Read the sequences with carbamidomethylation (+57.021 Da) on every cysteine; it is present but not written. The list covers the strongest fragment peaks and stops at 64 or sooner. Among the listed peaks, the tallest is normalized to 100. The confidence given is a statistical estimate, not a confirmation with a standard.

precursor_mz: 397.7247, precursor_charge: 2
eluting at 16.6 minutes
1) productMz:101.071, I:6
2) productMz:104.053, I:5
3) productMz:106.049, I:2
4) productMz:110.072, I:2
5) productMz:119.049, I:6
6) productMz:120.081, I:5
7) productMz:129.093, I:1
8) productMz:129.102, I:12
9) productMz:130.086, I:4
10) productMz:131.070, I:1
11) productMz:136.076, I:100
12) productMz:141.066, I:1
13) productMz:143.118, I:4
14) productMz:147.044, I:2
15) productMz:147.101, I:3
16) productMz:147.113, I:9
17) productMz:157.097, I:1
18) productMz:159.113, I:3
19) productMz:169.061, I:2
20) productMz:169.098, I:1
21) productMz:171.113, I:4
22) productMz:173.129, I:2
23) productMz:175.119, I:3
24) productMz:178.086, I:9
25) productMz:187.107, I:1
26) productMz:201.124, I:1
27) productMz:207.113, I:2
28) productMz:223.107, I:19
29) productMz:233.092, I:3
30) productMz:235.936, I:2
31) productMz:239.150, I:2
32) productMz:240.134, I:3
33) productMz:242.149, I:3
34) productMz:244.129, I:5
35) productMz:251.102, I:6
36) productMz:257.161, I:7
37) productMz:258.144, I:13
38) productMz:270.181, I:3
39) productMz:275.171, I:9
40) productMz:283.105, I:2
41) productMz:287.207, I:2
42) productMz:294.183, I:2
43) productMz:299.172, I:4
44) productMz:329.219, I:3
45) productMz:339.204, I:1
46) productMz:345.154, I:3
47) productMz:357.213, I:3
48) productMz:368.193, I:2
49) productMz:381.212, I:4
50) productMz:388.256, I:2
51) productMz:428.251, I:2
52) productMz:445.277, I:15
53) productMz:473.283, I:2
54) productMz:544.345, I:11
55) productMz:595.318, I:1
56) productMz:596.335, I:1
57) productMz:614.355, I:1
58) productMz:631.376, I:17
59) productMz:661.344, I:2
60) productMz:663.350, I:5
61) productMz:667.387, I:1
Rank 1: YSVGLQK, confident
Modifications: none
Mass error: +1.8 ppm
Organism: Chlamydomonas reinhardtii
Peak labels: 136.08 immonium Y; 223.11 a2; 631.38 y6; 445.28 y4; 258.14 y2-NH3; 129.10 y1-H2O; 544.35 y5; 275.17 y2; 147.11 y1; 257.16 y2-H2O; 251.10 b2; 101.07 immonium Q; 244.13 int(SVG); 130.09 y1-NH3; 143.12 int(GL-CO); 171.11 int(GL); 299.17 int(GLQ); 233.09 b2-H2O; 159.11 int(SV-CO); 270.18 int(VGL); 357.21 int(SVGL); 242.15 int(LQ); 388.26 y3; 428.25 y4-NH3; 187.11 int(SV); 614.36 y6-NH3; 157.10 int(VG); 169.10 int(SV-H2O)

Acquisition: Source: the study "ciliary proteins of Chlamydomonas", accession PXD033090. The sample is from Chlamydomonas reinhardtii. Sample conditions: strain: 21gr (CC-1690, mt+); genotype: wild type; material: cilia. The proteins were cleaved with trypsin. Data were collected with HCD fragmentation on Q Exactive HF.